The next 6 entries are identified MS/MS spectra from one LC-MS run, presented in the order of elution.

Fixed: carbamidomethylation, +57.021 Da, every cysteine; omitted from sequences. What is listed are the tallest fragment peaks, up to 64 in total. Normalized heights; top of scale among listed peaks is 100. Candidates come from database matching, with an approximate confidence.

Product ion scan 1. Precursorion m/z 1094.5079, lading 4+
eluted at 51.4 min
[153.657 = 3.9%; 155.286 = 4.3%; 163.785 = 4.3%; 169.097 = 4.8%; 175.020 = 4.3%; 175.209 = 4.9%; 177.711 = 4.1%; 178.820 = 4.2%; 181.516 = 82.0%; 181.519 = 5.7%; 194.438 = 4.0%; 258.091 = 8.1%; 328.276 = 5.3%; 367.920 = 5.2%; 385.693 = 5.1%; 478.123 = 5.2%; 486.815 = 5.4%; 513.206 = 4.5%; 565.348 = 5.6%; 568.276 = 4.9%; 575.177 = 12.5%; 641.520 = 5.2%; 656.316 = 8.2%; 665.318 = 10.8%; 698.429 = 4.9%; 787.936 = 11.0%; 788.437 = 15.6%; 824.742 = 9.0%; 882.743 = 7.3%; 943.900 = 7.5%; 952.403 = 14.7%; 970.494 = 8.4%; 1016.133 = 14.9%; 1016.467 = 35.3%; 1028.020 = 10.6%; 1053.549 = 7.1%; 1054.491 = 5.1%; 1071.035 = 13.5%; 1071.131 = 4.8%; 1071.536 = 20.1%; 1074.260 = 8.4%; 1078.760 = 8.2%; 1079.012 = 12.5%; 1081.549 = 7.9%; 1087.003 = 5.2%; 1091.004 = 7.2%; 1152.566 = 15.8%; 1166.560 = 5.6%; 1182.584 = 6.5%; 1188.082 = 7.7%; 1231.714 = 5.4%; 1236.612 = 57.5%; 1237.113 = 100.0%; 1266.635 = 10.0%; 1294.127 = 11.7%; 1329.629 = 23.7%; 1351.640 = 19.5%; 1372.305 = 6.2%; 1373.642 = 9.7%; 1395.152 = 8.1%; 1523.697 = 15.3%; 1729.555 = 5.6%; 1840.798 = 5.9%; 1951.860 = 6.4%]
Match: YPSAVRPFYTM(+15.99)PCSDDPAYSNSYDVFIRGEEIISGAQR
How sure: good, 90%
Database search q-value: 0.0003 | Precursor neutral mass: 4374.002 Da
Assignments:
[153.657 = 3.9% (unassigned); 155.286 = 4.3% (unassigned); 163.785 = 4.3% (unassigned); 169.097 = 4.8% (unassigned); 175.020 = 4.3% (unassigned); 175.209 = 4.9% (unassigned); 177.711 = 4.1% (unassigned); 178.820 = 4.2% (unassigned); 181.516 = 82.0% (unassigned); 181.519 = 5.7% (unassigned); 194.438 = 4.0% (unassigned); 258.091 = 8.1% (unassigned); 328.276 = 5.3% (unassigned); 367.920 = 5.2% (unassigned); 385.693 = 5.1% (unassigned); 478.123 = 5.2% (internal-CSDD); 486.815 = 5.4% (unassigned); 513.206 = 4.5% (unassigned); 565.348 = 5.6% (unassigned); 568.276 = 4.9% (unassigned); 575.177 = 12.5% (internal-PCSDD); 641.520 = 5.2% (unassigned); 656.316 = 8.2% (b11-H2O²⁺); 665.318 = 10.8% (b11²⁺); 698.429 = 4.9% (unassigned); 787.936 = 11.0% (y14²⁺); 788.437 = 15.6% (y14²⁺+i); 824.742 = 9.0% (y22³⁺); 882.743 = 7.3% (unassigned); 943.900 = 7.5% (unassigned); 952.403 = 14.7% (b16²⁺); 970.494 = 8.4% (y17²⁺); 1016.133 = 14.9% (y27³⁺); 1016.467 = 35.3% (y27³⁺+i); 1028.020 = 10.6% (unassigned); 1053.549 = 7.1% (a9); 1054.491 = 5.1% (unassigned); 1071.035 = 13.5% (y19²⁺); 1071.131 = 4.8% (unassigned); 1071.536 = 20.1% (y19²⁺+i); 1074.260 = 8.4% (unassigned); 1078.760 = 8.2% (unassigned); 1079.012 = 12.5% (unassigned); 1081.549 = 7.9% (b9); 1087.003 = 5.2% (unassigned); 1091.004 = 7.2% (unassigned); 1152.566 = 15.8% (y20²⁺); 1166.560 = 5.6% (unassigned); 1182.584 = 6.5% (b10); 1188.082 = 7.7% (y21²⁺); 1231.714 = 5.4% (unassigned); 1236.612 = 57.5% (y22²⁺); 1237.113 = 100.0% (y22²⁺+i); 1266.635 = 10.0% (unassigned); 1294.127 = 11.7% (y23²⁺); 1329.629 = 23.7% (b11); 1351.640 = 19.5% (y24²⁺); 1372.305 = 6.2% (y36³⁺); 1373.642 = 9.7% (unassigned); 1395.152 = 8.1% (y25²⁺); 1523.697 = 15.3% (y27²⁺); 1729.555 = 5.6% (unassigned); 1840.798 = 5.9% (unassigned); 1951.860 = 6.4% (unassigned)]

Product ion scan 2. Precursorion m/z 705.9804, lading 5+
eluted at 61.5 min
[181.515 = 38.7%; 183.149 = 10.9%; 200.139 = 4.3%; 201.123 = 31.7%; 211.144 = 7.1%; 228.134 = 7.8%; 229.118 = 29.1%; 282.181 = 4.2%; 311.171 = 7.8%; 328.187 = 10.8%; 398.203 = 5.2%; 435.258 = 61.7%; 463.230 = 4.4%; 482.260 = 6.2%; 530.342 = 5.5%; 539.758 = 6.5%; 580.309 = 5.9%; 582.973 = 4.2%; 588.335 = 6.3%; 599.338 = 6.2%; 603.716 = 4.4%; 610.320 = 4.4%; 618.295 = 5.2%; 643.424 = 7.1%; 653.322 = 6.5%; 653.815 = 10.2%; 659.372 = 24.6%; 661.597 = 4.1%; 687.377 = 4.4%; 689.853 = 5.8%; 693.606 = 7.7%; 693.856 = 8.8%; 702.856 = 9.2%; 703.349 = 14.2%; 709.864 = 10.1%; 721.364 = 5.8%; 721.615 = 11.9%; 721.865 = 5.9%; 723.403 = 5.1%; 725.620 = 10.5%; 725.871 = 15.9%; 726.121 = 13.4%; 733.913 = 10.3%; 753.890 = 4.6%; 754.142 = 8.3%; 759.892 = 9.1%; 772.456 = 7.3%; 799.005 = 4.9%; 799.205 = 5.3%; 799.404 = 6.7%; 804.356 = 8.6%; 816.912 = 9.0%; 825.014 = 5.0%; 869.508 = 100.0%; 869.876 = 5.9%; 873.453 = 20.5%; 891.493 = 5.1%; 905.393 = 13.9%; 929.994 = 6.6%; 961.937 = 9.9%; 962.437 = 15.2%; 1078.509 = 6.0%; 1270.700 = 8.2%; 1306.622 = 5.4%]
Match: DLVTAVGQHCPGAVLNIISNPVNSTVPIAAEQLK
How sure: good, 90%
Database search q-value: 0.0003 | Precursor neutral mass: 3524.866 Da
Assignments:
[181.515 = 38.7% (unassigned); 183.149 = 10.9% (internal-PI-CO); 200.139 = 4.3% (internal-LN-CO); 201.123 = 31.7% (a2); 211.144 = 7.1% (internal-PI); 228.134 = 7.8% (internal-LN); 229.118 = 29.1% (b2); 282.181 = 4.2% (internal-PIA); 311.171 = 7.8% (internal-NPV); 328.187 = 10.8% (b3); 398.203 = 5.2% (internal-SNPV); 435.258 = 61.7% (y8²⁺); 463.230 = 4.4% (unassigned); 482.260 = 6.2% (b5-H2O); 530.342 = 5.5% (unassigned); 539.758 = 6.5% (unassigned); 580.309 = 5.9% (unassigned); 582.973 = 4.2% (unassigned); 588.335 = 6.3% (y5); 599.338 = 6.2% (b6); 603.716 = 4.4% (unassigned); 610.320 = 4.4% (internal-PIAAEQ); 618.295 = 5.2% (b12²⁺); 643.424 = 7.1% (unassigned); 653.322 = 6.5% (unassigned); 653.815 = 10.2% (b13²⁺); 659.372 = 24.6% (y6); 661.597 = 4.1% (unassigned); 687.377 = 4.4% (unassigned); 689.853 = 5.8% (unassigned); 693.606 = 7.7% (unassigned); 693.856 = 8.8% (unassigned); 702.856 = 9.2% (unassigned); 703.349 = 14.2% (b14²⁺); 709.864 = 10.1% (unassigned); 721.364 = 5.8% (unassigned); 721.615 = 11.9% (unassigned); 721.865 = 5.9% (unassigned); 723.403 = 5.1% (unassigned); 725.620 = 10.5% (unassigned); 725.871 = 15.9% (unassigned); 726.121 = 13.4% (unassigned); 733.913 = 10.3% (y14²⁺); 753.890 = 4.6% (unassigned); 754.142 = 8.3% (unassigned); 759.892 = 9.1% (b15²⁺); 772.456 = 7.3% (y7); 799.005 = 4.9% (unassigned); 799.205 = 5.3% (unassigned); 799.404 = 6.7% (unassigned); 804.356 = 8.6% (unassigned); 816.912 = 9.0% (b16²⁺); 825.014 = 5.0% (unassigned); 869.508 = 100.0% (y8); 869.876 = 5.9% (unassigned); 873.453 = 20.5% (b17²⁺); 891.493 = 5.1% (unassigned); 905.393 = 13.9% (unassigned); 929.994 = 6.6% (b18²⁺); 961.937 = 9.9% (unassigned); 962.437 = 15.2% (unassigned); 1078.509 = 6.0% (unassigned); 1270.700 = 8.2% (y12); 1306.622 = 5.4% (b13)]

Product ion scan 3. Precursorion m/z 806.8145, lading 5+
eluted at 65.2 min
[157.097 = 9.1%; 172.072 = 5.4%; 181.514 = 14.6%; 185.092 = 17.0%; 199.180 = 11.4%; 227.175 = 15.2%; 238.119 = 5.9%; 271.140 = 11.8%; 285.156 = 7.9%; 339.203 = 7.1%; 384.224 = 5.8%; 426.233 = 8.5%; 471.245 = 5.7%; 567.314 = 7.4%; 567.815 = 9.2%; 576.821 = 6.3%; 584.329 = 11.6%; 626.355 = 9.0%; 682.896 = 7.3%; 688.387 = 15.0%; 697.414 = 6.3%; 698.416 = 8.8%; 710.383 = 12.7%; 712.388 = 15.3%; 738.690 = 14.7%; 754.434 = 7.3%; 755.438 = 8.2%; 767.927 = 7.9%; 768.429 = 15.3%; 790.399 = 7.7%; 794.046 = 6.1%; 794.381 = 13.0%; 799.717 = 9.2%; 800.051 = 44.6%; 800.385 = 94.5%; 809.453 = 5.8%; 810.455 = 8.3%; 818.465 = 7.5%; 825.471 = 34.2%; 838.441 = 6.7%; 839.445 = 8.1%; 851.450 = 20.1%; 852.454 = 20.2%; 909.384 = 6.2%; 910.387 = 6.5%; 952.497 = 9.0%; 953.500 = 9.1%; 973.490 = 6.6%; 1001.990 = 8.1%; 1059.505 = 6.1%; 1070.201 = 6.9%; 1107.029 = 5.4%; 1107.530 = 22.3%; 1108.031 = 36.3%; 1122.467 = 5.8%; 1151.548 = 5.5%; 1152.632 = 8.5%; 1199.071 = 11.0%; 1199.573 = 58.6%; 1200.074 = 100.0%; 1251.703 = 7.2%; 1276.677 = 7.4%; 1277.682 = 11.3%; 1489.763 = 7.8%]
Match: ILVEELGAPASAVLNGVPSPDFNGGHPDPNLTYAEELVK
How sure: good, 90%
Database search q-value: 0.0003 | Precursor neutral mass: 4029.036 Da
Assignments:
[157.097 = 9.1% (unassigned); 172.072 = 5.4% (unassigned); 181.514 = 14.6% (unassigned); 185.092 = 17.0% (unassigned); 199.180 = 11.4% (a2); 227.175 = 15.2% (b2); 238.119 = 5.9% (unassigned); 271.140 = 11.8% (unassigned); 285.156 = 7.9% (unassigned); 339.203 = 7.1% (unassigned); 384.224 = 5.8% (unassigned); 426.233 = 8.5% (y7²⁺); 471.245 = 5.7% (unassigned); 567.314 = 7.4% (unassigned); 567.815 = 9.2% (unassigned); 576.821 = 6.3% (unassigned); 584.329 = 11.6% (b5); 626.355 = 9.0% (unassigned); 682.896 = 7.3% (unassigned); 688.387 = 15.0% (y6); 697.414 = 6.3% (b6); 698.416 = 8.8% (unassigned); 710.383 = 12.7% (unassigned); 712.388 = 15.3% (unassigned); 738.690 = 14.7% (unassigned); 754.434 = 7.3% (b7); 755.438 = 8.2% (unassigned); 767.927 = 7.9% (unassigned); 768.429 = 15.3% (unassigned); 790.399 = 7.7% (unassigned); 794.046 = 6.1% (unassigned); 794.381 = 13.0% (unassigned); 799.717 = 9.2% (y22³⁺); 800.051 = 44.6% (unassigned); 800.385 = 94.5% (unassigned); 809.453 = 5.8% (unassigned); 810.455 = 8.3% (unassigned); 818.465 = 7.5% (unassigned); 825.471 = 34.2% (b8); 838.441 = 6.7% (unassigned); 839.445 = 8.1% (unassigned); 851.450 = 20.1% (y7); 852.454 = 20.2% (y7+i); 909.384 = 6.2% (unassigned); 910.387 = 6.5% (unassigned); 952.497 = 9.0% (y8); 953.500 = 9.1% (y8+i); 973.490 = 6.6% (unassigned); 1001.990 = 8.1% (unassigned); 1059.505 = 6.1% (unassigned); 1070.201 = 6.9% (unassigned); 1107.029 = 5.4% (y20²⁺); 1107.530 = 22.3% (unassigned); 1108.031 = 36.3% (unassigned); 1122.467 = 5.8% (unassigned); 1151.548 = 5.5% (unassigned); 1152.632 = 8.5% (unassigned); 1199.071 = 11.0% (y22²⁺); 1199.573 = 58.6% (unassigned); 1200.074 = 100.0% (unassigned); 1251.703 = 7.2% (unassigned); 1276.677 = 7.4% (y11); 1277.682 = 11.3% (y11+i); 1489.763 = 7.8% (unassigned)]

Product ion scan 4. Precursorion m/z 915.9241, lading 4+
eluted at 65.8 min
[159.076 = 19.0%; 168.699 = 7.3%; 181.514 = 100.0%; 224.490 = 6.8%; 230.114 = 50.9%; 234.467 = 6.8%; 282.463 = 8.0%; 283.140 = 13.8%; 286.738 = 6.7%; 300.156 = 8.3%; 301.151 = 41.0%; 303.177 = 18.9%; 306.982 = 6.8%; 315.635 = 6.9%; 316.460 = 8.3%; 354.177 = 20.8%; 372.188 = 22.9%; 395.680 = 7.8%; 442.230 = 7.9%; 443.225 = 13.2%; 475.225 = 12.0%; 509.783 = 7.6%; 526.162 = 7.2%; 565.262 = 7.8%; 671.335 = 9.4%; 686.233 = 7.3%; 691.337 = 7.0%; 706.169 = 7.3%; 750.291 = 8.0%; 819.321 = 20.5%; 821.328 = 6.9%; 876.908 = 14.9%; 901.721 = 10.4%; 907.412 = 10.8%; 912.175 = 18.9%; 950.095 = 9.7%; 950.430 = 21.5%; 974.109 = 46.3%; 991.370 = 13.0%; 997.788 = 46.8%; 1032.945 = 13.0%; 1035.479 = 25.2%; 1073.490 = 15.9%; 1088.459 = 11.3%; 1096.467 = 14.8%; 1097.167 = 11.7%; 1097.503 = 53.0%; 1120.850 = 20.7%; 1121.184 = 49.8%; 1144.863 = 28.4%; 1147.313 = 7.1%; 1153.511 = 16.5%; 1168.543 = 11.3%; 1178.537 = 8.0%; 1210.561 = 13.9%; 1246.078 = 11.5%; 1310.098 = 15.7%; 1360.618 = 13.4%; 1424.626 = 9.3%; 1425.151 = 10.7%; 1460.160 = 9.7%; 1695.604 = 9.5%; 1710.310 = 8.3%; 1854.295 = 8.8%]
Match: SAAAAADLAAETEALLQALHTAAAHGGADGDGDGDGDAGR
How sure: good, 90%
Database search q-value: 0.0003 | Precursor neutral mass: 3659.667 Da
Assignments:
[159.076 = 19.0% (b2); 168.699 = 7.3% (unassigned); 181.514 = 100.0% (unassigned); 224.490 = 6.8% (unassigned); 230.114 = 50.9% (b3); 234.467 = 6.8% (unassigned); 282.463 = 8.0% (unassigned); 283.140 = 13.8% (b4-H2O); 286.738 = 6.7% (unassigned); 300.156 = 8.3% (internal-ADL); 301.151 = 41.0% (b4); 303.177 = 18.9% (y3); 306.982 = 6.8% (unassigned); 315.635 = 6.9% (unassigned); 316.460 = 8.3% (unassigned); 354.177 = 20.8% (b5-H2O); 372.188 = 22.9% (b5); 395.680 = 7.8% (unassigned); 442.230 = 7.9% (unassigned); 443.225 = 13.2% (b6); 475.225 = 12.0% (y5); 509.783 = 7.6% (unassigned); 526.162 = 7.2% (unassigned); 565.262 = 7.8% (unassigned); 671.335 = 9.4% (b8); 686.233 = 7.3% (unassigned); 691.337 = 7.0% (unassigned); 706.169 = 7.3% (unassigned); 750.291 = 8.0% (y17²⁺); 819.321 = 20.5% (y9); 821.328 = 6.9% (y19²⁺); 876.908 = 14.9% (unassigned); 901.721 = 10.4% (unassigned); 907.412 = 10.8% (unassigned); 912.175 = 18.9% (unassigned); 950.095 = 9.7% (y30³⁺); 950.430 = 21.5% (y30³⁺+i); 974.109 = 46.3% (unassigned); 991.370 = 13.0% (y11); 997.788 = 46.8% (unassigned); 1032.945 = 13.0% (unassigned); 1035.479 = 25.2% (unassigned); 1073.490 = 15.9% (y34³⁺); 1088.459 = 11.3% (unassigned); 1096.467 = 14.8% (y24²⁺); 1097.167 = 11.7% (y35³⁺); 1097.503 = 53.0% (unassigned); 1120.850 = 20.7% (y36³⁺); 1121.184 = 49.8% (y36³⁺+i); 1144.863 = 28.4% (unassigned); 1147.313 = 7.1% (unassigned); 1153.511 = 16.5% (unassigned); 1168.543 = 11.3% (unassigned); 1178.537 = 8.0% (unassigned); 1210.561 = 13.9% (unassigned); 1246.078 = 11.5% (unassigned); 1310.098 = 15.7% (unassigned); 1360.618 = 13.4% (unassigned); 1424.626 = 9.3% (unassigned); 1425.151 = 10.7% (unassigned); 1460.160 = 9.7% (y31²⁺); 1695.604 = 9.5% (unassigned); 1710.310 = 8.3% (unassigned); 1854.295 = 8.8% (unassigned)]

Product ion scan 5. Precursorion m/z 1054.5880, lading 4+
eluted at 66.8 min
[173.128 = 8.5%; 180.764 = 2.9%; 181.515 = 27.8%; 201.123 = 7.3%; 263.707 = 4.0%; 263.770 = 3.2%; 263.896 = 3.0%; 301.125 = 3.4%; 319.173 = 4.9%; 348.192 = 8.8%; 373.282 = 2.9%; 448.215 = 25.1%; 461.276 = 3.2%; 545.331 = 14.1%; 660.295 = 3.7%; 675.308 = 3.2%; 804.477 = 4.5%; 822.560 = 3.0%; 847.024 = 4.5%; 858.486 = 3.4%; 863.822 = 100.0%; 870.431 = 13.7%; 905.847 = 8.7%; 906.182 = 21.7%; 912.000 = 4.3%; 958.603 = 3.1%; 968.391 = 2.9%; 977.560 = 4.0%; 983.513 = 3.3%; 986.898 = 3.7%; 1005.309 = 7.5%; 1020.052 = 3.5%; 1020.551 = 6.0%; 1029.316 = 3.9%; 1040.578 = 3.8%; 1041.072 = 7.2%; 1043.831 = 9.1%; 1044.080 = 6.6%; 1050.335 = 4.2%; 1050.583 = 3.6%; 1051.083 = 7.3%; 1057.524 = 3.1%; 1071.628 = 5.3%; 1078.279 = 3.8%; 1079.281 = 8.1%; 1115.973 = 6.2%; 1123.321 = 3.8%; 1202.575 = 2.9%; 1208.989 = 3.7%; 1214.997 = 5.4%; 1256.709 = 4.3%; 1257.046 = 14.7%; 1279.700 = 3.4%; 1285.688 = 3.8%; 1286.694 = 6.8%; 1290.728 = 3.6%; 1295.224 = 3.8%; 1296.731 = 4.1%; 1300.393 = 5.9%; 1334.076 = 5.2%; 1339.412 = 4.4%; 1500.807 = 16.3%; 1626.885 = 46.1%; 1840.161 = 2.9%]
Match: TVFIIGATNRPDIIDPALLRPGRLDQLIYIPLPDEGSR
How sure: good, 90%
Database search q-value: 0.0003 | Precursor neutral mass: 4214.323 Da
Assignments:
[173.128 = 8.5% (a2); 180.764 = 2.9% (unassigned); 181.515 = 27.8% (unassigned); 201.123 = 7.3% (b2); 263.707 = 4.0% (unassigned); 263.770 = 3.2% (unassigned); 263.896 = 3.0% (unassigned); 301.125 = 3.4% (unassigned); 319.173 = 4.9% (y3); 348.192 = 8.8% (b3); 373.282 = 2.9% (unassigned); 448.215 = 25.1% (y4); 461.276 = 3.2% (b4); 545.331 = 14.1% (unassigned); 660.295 = 3.7% (y6); 675.308 = 3.2% (unassigned); 804.477 = 4.5% (unassigned); 822.560 = 3.0% (unassigned); 847.024 = 4.5% (unassigned); 858.486 = 3.4% (unassigned); 863.822 = 100.0% (y23³⁺); 870.431 = 13.7% (y8); 905.847 = 8.7% (b25³⁺); 906.182 = 21.7% (b25³⁺+i); 912.000 = 4.3% (unassigned); 958.603 = 3.1% (unassigned); 968.391 = 2.9% (unassigned); 977.560 = 4.0% (y26³⁺); 983.513 = 3.3% (y9); 986.898 = 3.7% (unassigned); 1005.309 = 7.5% (unassigned); 1020.052 = 3.5% (y18²⁺); 1020.551 = 6.0% (y18²⁺+i); 1029.316 = 3.9% (unassigned); 1040.578 = 3.8% (unassigned); 1041.072 = 7.2% (unassigned); 1043.831 = 9.1% (unassigned); 1044.080 = 6.6% (unassigned); 1050.335 = 4.2% (p-NH3⁴⁺); 1050.583 = 3.6% (p-NH3⁴⁺+i); 1051.083 = 7.3% (unassigned); 1057.524 = 3.1% (unassigned); 1071.628 = 5.3% (unassigned); 1078.279 = 3.8% (b29³⁺); 1079.281 = 8.1% (unassigned); 1115.973 = 6.2% (b30³⁺); 1123.321 = 3.8% (unassigned); 1202.575 = 2.9% (unassigned); 1208.989 = 3.7% (unassigned); 1214.997 = 5.4% (unassigned); 1256.709 = 4.3% (b34³⁺); 1257.046 = 14.7% (b34³⁺+i); 1279.700 = 3.4% (unassigned); 1285.688 = 3.8% (b12); 1286.694 = 6.8% (unassigned); 1290.728 = 3.6% (unassigned); 1295.224 = 3.8% (y23²⁺); 1296.731 = 4.1% (unassigned); 1300.393 = 5.9% (unassigned); 1334.076 = 5.2% (unassigned); 1339.412 = 4.4% (unassigned); 1500.807 = 16.3% (y13); 1626.885 = 46.1% (b15); 1840.161 = 2.9% (unassigned)]

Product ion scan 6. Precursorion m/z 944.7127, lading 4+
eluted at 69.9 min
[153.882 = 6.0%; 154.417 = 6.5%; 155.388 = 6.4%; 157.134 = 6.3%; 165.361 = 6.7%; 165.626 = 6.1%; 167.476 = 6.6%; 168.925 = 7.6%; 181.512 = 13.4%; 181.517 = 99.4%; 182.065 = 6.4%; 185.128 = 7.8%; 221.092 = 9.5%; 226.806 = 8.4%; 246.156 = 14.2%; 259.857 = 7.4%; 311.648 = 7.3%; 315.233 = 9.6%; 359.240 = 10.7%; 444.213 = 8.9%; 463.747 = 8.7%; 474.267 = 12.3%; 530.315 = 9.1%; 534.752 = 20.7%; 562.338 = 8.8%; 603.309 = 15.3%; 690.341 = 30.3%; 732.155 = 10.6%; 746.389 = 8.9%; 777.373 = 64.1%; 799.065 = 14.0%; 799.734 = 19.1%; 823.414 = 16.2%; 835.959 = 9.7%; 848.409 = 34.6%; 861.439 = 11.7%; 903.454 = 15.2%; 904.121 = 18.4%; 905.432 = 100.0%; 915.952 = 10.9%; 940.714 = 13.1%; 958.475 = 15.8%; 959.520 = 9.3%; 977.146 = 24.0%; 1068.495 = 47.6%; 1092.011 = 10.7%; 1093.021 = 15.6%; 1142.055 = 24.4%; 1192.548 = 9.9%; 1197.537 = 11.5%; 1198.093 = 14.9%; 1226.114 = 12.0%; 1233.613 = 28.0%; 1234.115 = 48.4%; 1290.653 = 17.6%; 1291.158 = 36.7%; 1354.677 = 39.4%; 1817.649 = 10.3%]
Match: SDKLLGMTIMGPNAGEMIHEGVLALEYGASSEDIAR
How sure: good, 90%
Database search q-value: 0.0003 | Precursor neutral mass: 3774.822 Da
Assignments:
[153.882 = 6.0% (unassigned); 154.417 = 6.5% (unassigned); 155.388 = 6.4% (unassigned); 157.134 = 6.3% (internal-LA-CO); 165.361 = 6.7% (unassigned); 165.626 = 6.1% (unassigned); 167.476 = 6.6% (unassigned); 168.925 = 7.6% (unassigned); 181.512 = 13.4% (unassigned); 181.517 = 99.4% (unassigned); 182.065 = 6.4% (unassigned); 185.128 = 7.8% (internal-LA); 221.092 = 9.5% (internal-YG); 226.806 = 8.4% (unassigned); 246.156 = 14.2% (y2); 259.857 = 7.4% (unassigned); 311.648 = 7.3% (unassigned); 315.233 = 9.6% (unassigned); 359.240 = 10.7% (y3); 444.213 = 8.9% (y9-H2O²⁺); 463.747 = 8.7% (unassigned); 474.267 = 12.3% (y4); 530.315 = 9.1% (unassigned); 534.752 = 20.7% (y10²⁺); 562.338 = 8.8% (unassigned); 603.309 = 15.3% (y5); 690.341 = 30.3% (y6); 732.155 = 10.6% (unassigned); 746.389 = 8.9% (unassigned); 777.373 = 64.1% (y7); 799.065 = 14.0% (b23³⁺); 799.734 = 19.1% (unassigned); 823.414 = 16.2% (unassigned); 835.959 = 9.7% (unassigned); 848.409 = 34.6% (y8); 861.439 = 11.7% (unassigned); 903.454 = 15.2% (b26³⁺); 904.121 = 18.4% (unassigned); 905.432 = 100.0% (y9); 915.952 = 10.9% (unassigned); 940.714 = 13.1% (unassigned); 958.475 = 15.8% (unassigned); 959.520 = 9.3% (b9); 977.146 = 24.0% (unassigned); 1068.495 = 47.6% (y10); 1092.011 = 10.7% (b21²⁺); 1093.021 = 15.6% (unassigned); 1142.055 = 24.4% (unassigned); 1192.548 = 9.9% (unassigned); 1197.537 = 11.5% (y11); 1198.093 = 14.9% (b23²⁺); 1226.114 = 12.0% (unassigned); 1233.613 = 28.0% (b24²⁺); 1234.115 = 48.4% (b24²⁺+i); 1290.653 = 17.6% (unassigned); 1291.158 = 36.7% (unassigned); 1354.677 = 39.4% (b26²⁺); 1817.649 = 10.3% (unassigned)]

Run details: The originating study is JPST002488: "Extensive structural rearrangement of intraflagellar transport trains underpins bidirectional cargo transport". The sample originates from Chlamydomonas reinhardtii. The study determines the structure of retrograde intraflagellar transport trains in Chlamydomonas cilia using cryo-electron tomography and in situ cross-linking mass spectrometry. Cilia from a temperature-sensitive dynein-2 mutant, shifted to the restrictive temperature to enrich retrograde trains, were cross-linked with DSSO during deciliation. Size-exclusion fractions of the digest were analysed by LC-MS in two independent preparations. Conditions of this sample: strain: CC-4422 (dhc1b-3, mt+); genotype: dhc1b-3 temperature-sensitive dynein-2 heavy chain mutant; material: cilia; treatment: 34 °C for 10 hours, in situ DSSO cross-linking; medium: Tris-acetate-phosphate (TAP); extract: DSSO cross-linked peptides, size exclusion chromatography fraction; fraction: SEC B2. Digest: trypsin. Acquired on Orbitrap Eclipse.